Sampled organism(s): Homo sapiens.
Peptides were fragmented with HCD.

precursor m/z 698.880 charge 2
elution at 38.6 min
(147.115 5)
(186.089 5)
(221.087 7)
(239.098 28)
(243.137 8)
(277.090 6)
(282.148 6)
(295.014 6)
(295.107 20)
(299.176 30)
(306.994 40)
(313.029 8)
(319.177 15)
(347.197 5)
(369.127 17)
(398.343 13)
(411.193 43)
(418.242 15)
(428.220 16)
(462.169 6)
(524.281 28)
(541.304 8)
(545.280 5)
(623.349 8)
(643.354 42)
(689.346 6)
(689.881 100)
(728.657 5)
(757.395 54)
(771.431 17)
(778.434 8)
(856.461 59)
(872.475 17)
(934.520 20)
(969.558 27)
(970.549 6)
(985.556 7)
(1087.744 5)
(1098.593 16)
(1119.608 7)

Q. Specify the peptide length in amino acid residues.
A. The peptide is 13 residues long.

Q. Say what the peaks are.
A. {"147.115": "y1 +K", "347.197": "y3 +AE", "643.354": "y6 +PQA", "757.395": "y7 +N", "856.461": "y8 +V", "1098.593": "y10 +EI", "186.089": "b2 +QG", "299.176": "b3 +L", "428.220": "b4 +E", "541.304": "b5 +I", "282.148": "b3-17", "411.193": "b4-17", "524.281": "b5-17", "623.349": "b6-17", "689.881": "prec-18^2", "243.137": "int. LE"}

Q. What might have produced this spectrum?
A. QGLEIVNPQAAEK [very strong]

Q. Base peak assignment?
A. m/z 689.881, ion prec-18^2, the whole peptide after loss of water.

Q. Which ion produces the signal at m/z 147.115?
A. The ion at m/z 147.115 is y1, corresponding to the last residue (K), charge 1+.